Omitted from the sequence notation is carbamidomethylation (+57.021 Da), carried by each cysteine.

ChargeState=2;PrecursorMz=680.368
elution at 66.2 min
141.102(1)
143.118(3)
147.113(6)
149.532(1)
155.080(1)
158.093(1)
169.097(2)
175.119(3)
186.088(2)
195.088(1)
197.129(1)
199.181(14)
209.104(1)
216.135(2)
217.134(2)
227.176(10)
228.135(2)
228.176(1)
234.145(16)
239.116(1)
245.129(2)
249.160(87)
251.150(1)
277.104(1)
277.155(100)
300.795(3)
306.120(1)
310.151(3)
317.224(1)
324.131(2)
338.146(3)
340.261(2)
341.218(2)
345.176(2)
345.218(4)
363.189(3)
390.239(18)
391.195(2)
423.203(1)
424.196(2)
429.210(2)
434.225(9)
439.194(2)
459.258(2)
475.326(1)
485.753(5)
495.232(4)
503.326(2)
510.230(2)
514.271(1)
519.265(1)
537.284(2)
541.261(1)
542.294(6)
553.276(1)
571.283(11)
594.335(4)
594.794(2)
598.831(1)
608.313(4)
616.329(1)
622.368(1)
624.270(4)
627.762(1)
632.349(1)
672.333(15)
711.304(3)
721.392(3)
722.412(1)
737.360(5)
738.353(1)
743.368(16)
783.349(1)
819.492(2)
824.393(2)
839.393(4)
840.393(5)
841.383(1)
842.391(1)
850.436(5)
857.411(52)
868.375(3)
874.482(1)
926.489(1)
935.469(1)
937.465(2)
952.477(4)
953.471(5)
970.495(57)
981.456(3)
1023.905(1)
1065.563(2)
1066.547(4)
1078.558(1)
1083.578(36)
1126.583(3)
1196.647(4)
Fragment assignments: y1+ = 147.113, internal NA-CO = 158.093, internal NA = 186.088, internal LI-CO = 199.181, internal HA = 209.104, y2-H2O+ = 216.135, internal LI = 227.176, internal LN = 228.135, y2+ = 234.145, internal TH = 239.116, a2+ = 249.160, b2+ = 277.155, internal ATH = 310.151, internal HAE = 338.146, internal LIL = 340.261, internal ILN = 341.218, y3-H2O+ = 345.176, y3+ = 363.189, b3+ = 390.239, internal NATH = 424.196, y8++ = 429.210, y4+ = 434.225, internal THAE = 439.194, a4+ = 475.326, y9++ = 485.753, b4+ = 503.326, y10++ = 542.294, y5-H2O+ = 553.276, y5+ = 571.283, y11++ = 598.831, y6+ = 672.333, y7+ = 743.368, y8-H2O+ = 839.393, y8+ = 857.411, y9-H2O+ = 952.477, y9-NH3+ = 953.471, y9+ = 970.495, y10-H2O+ = 1065.563, y10-NH3+ = 1066.547, y10+ = 1083.578, b10+ = 1126.583
First choice: YLILNATHAESK
Match confidence: 0.99
Molecular formula: C61H98N16O19
Theoretical neutral mass: 1358.7194 Da
Intensity explained: 82%
Bonds covered: 11 of 11
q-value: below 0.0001
From protein: 14-3-3 protein beta/alpha (Ywhab, P35213)
Species: Rattus norvegicus
Neutral mass: 1358.721 Da

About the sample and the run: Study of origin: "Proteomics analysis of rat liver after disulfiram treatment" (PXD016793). The specimen is from Rattus norvegicus. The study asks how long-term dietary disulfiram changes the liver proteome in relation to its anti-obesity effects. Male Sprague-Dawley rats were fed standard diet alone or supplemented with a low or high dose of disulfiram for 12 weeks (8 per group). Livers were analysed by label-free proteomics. Enzymatic digestion was performed using trypsin. Acquired on Q Exactive with HCD.